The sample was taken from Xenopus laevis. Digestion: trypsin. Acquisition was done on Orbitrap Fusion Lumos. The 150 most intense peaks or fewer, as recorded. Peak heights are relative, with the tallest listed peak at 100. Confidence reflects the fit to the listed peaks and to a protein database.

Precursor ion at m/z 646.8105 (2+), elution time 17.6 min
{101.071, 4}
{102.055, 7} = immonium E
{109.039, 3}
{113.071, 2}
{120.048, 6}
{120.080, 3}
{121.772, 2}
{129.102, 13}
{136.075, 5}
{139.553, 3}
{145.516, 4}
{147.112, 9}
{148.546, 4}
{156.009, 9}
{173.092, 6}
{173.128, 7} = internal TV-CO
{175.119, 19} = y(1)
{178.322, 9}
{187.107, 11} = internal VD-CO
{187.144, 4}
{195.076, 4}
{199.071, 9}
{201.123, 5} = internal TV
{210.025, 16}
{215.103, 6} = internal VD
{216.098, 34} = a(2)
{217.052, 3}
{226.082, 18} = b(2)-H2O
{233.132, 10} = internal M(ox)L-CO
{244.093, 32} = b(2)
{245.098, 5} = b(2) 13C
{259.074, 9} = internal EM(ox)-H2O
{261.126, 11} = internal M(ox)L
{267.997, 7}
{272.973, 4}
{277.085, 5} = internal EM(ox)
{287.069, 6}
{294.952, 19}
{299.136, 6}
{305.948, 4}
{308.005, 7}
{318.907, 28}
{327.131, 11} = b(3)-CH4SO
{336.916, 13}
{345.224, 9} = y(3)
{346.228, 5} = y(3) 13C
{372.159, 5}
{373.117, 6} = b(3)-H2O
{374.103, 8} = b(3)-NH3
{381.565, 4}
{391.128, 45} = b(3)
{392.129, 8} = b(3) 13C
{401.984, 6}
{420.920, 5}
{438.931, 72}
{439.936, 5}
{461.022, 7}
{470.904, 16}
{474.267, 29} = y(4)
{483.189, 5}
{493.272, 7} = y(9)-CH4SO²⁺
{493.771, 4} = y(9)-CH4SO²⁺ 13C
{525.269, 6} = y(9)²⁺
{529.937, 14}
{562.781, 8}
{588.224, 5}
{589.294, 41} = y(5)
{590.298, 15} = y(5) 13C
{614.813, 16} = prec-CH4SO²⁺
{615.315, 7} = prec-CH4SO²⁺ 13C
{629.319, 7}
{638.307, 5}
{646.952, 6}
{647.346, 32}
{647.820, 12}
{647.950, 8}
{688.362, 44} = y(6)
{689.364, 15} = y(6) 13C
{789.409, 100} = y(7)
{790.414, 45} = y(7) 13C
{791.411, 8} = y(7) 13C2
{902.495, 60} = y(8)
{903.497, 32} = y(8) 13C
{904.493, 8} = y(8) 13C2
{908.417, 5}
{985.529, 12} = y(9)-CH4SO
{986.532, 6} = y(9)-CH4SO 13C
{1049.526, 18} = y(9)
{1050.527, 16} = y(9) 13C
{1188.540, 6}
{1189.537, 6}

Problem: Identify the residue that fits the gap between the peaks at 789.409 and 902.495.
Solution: The separation is 113.086, consistent with leucine or isoleucine (L/I) at residue mass 113.084.

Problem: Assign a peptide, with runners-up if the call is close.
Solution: NEM(ox)LTVDEAVR [high]

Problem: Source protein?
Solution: Plectin isoform X1 (plec.S, A0A8J1L4U2), residues 4576 to 4586; the same sequence is also encoded elsewhere (other genes: 3).

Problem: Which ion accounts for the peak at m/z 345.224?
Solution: Ion: y(3). m/z: 345.224. Corresponds to the last 3 residues (AVR), charge 1+.

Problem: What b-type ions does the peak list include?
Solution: b2 and b3.